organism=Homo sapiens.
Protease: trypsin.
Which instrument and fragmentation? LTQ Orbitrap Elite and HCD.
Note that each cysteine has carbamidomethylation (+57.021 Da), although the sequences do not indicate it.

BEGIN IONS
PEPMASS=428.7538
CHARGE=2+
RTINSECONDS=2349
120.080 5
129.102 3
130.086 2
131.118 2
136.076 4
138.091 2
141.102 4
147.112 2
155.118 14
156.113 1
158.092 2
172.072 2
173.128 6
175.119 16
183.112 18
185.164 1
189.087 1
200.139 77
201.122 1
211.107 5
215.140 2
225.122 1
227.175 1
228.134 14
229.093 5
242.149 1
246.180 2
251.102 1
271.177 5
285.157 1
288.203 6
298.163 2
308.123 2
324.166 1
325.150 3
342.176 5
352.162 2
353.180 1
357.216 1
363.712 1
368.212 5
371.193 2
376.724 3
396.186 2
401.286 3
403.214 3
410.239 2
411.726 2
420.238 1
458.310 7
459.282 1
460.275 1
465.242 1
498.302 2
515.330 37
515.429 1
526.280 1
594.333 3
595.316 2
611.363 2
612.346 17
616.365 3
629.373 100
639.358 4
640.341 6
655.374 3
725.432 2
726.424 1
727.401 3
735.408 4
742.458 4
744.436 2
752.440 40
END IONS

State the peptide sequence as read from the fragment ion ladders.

Neutral precursor mass: 855.493 Da, from m/z 428.7538 at charge 2+.

y series from the C-terminal end, starting value H2O + H+ (19.018):
y1 175.119: +156.101 = R
y2 288.203: +113.084 = L/I
y3 401.286: +113.083 = L/I
y4 458.310: +57.024 = G
y5 515.330: +57.020 = G
y6 629.373: +114.043 = N
y7 742.458: +113.085 = L/I
Delta (MH+ - last y): 114.04 = N

Stepping through the b ions from the N-terminus, beginning from a proton (1.007):
b2 228.134: +227.127 = possibly A + R, or L/I + N, or Q + V (order not shown)
b3 342.176: +114.042 = N

It matches NLNGGLLR, which is 855.493 Da by calculation. The mass differences alone cannot distinguish L from I.

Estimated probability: 99%
Ions assigned: 175.119: y1 | 288.203: y2 | 401.286: y3 | 458.310: y4 | 515.330: y5 | 629.373: y6 | 742.458: y7 | 228.134: b2 | 342.176: b3 | 158.092: y1-NH3 | 271.177: y2-NH3 | 498.302: y5-NH3 | 612.346: y6-NH3 | 725.432: y7-NH3 | 211.107: b2-NH3 | 324.166: b3-H2O | 325.150: b3-NH3 | 200.139: a2 | 420.238: precursor-NH3(2+) | 172.072: int. NG | 227.175: int. LL | 229.093: int. NGG | 285.157: int. LNG